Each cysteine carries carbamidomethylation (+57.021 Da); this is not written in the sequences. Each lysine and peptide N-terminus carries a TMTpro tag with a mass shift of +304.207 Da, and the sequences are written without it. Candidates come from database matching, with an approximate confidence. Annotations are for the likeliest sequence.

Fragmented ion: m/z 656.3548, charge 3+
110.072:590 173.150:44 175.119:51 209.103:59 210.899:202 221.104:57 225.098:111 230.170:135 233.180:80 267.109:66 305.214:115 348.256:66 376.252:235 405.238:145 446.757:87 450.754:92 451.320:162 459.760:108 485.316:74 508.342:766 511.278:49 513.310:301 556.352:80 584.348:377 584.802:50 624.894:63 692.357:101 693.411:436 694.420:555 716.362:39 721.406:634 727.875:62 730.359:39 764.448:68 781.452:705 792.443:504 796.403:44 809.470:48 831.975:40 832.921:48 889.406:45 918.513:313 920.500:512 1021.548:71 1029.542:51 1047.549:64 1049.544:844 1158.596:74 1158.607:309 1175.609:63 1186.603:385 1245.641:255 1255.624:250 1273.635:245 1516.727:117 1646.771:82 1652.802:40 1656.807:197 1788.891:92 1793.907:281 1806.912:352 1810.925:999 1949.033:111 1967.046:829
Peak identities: 110.072 = H immonium, 209.103 = internal HA, 225.098 = internal HS, 267.109 = internal EH, 305.214 = cleaved tag, 348.256 = a1, 376.252 = b1, 450.754 = y5-H2O++, 451.320 = y1, 459.760 = y5++, 485.316 = a2, 508.342 = y2, 513.310 = b2, 556.352 = a3, 584.348 = b3, 584.802 = b8-H2O++, 692.357 = y9++, 693.411 = a4, 694.420 = y3, 721.406 = b4, 727.875 = y10++, 730.359 = b10++, 764.448 = a5, 781.452 = y4, 792.443 = b5, 796.403 = y11++, 918.513 = y5, 920.500 = b6, 1021.548 = a7, 1029.542 = y6-H2O, 1047.549 = y6, 1049.544 = b7, 1158.607 = a8, 1175.609 = y7, 1186.603 = b8, 1245.641 = a9, 1255.624 = b9-H2O, 1273.635 = b9, 1516.727 = b11, 1967.046 = prec
Assignment: AHAHAQEHSWGK [0.99]
Modifications: only the fixed ones
Formula: C75[13C]14H133N23[15N]4O23
Share of listed intensity explained: 76%
Cleavages seen: 11 of 11
Taxon: Python bivittatus
Order not shown by the fragments: none

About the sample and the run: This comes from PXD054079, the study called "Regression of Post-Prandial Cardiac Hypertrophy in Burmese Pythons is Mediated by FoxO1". Origin (species): Python bivittatus. Experimental condition: material: heart ventricle tissue; mixed: pooled feeding timepoints (TMT multiplex). Digestion: trypsin. Which instrument? Q Exactive HF-X. The peak lists were processed by MaxQuant, which moves fragments of known charge to their 1+ m/z.